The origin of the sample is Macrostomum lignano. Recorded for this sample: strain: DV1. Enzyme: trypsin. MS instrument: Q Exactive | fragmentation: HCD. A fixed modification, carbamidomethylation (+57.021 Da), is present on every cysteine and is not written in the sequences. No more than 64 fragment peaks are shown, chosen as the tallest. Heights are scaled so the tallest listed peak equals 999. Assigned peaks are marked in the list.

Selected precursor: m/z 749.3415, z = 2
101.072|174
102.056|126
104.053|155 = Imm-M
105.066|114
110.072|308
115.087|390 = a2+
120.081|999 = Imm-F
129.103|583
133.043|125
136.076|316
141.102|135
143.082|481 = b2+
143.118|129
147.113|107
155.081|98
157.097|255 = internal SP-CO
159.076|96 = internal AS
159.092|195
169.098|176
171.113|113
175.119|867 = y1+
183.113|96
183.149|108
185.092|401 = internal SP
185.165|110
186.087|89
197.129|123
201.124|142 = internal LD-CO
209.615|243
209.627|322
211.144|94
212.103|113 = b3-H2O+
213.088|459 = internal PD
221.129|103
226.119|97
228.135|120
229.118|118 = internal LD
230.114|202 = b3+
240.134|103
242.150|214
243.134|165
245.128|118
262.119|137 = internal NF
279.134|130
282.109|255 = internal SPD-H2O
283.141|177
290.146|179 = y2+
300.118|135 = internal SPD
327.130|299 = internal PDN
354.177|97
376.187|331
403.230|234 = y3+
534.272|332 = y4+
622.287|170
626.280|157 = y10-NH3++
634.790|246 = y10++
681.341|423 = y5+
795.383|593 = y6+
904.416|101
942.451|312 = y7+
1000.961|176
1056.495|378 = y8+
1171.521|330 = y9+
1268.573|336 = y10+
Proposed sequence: AASPDNFNFMLDR
Probability: 0.99
Modified residues: none | Elemental formula: C65H96N18O21S | Precursor error: -2.2 ppm | Share of listed intensity explained: 60% | Order taken from the database: none